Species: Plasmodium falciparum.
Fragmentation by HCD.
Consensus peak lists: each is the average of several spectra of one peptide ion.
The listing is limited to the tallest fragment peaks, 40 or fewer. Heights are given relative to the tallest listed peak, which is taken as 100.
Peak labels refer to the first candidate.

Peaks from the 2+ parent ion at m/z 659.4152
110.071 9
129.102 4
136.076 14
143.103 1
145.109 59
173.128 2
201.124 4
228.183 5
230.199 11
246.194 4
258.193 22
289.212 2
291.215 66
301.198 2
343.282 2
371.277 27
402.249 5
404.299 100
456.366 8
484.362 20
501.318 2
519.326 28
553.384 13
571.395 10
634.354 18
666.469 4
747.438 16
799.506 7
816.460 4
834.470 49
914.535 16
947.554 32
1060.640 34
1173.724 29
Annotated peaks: 291.215 is y1+ +K[+144.1021], 404.299 is y2+ +I, 519.326 is y3+ +D, 634.354 is y4+ +D, 747.438 is y5+ +L, 834.470 is y6+ +S, 947.554 is y7+ +L, 1060.640 is y8+ +L, 258.193 is b1+ +[+144.1021]-I, 371.277 is b2+ +L, 484.362 is b3+ +L, 571.395 is b4+ +S, 799.506 is b6+ +LD, 914.535 is b7+ +D, 501.318 is y3-H2O+, 816.460 is y6-H2O+, 553.384 is b4-H2O+, 666.469 is b5-H2O+, 230.199 is a1+, 343.282 is a2+, 456.366 is a3+, 173.128 is int(LS-CO), 201.124 is int(LS), 145.109 is intact tag
Best candidate: [+144.1021]-ILLSLDDIK[+144.1021]
Assignment confidence: almost certain, 99%
PTMs: an iTRAQ 4-plex tag on the N-terminus and an iTRAQ 4-plex tag on K9
Molecular formula: C55[13C]6H108N12[15N]2O17
Calculated mass: 1316.8159 Da
Matched intensity: 88%
Backbone bonds with an ion: 8 of 8